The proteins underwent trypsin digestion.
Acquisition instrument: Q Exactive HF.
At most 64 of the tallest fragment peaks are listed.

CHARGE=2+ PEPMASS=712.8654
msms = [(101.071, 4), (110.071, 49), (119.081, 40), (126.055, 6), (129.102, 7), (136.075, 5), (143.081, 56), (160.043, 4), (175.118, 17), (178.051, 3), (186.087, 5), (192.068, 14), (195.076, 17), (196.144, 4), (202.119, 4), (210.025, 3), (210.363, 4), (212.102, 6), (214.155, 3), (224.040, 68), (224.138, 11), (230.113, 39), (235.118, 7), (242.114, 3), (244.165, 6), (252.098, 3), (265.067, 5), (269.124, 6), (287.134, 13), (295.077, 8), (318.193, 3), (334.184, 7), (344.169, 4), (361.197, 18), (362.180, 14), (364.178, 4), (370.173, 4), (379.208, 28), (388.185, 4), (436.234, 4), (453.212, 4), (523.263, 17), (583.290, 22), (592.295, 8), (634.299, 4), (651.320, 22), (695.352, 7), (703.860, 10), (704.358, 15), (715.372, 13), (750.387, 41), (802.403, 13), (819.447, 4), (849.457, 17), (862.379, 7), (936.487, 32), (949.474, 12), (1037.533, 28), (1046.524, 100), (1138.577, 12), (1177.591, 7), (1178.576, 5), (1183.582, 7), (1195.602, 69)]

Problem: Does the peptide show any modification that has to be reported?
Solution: Nope.

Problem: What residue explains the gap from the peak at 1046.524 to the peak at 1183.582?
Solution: A difference of 137.058 is observed; it matches histidine (H), residue mass 137.059.

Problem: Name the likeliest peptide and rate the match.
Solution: {"QLHPFSPIGSGER": "very high, 99%"}

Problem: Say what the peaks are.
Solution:
ion	m/z
a1	101.071
imm. H	110.071
y1	175.118
a2	214.155
b2-H2O	224.138
y2-NH3	287.134
b3-H2O	361.197
b3-NH3	362.180
b3	379.208
y11-H2O^2	583.290
y11^2	592.295
parent-H2O^2	703.860
parent-NH3^2	704.358
y7	715.372
y8	802.403
y9	949.474
y10	1046.524
y11	1183.582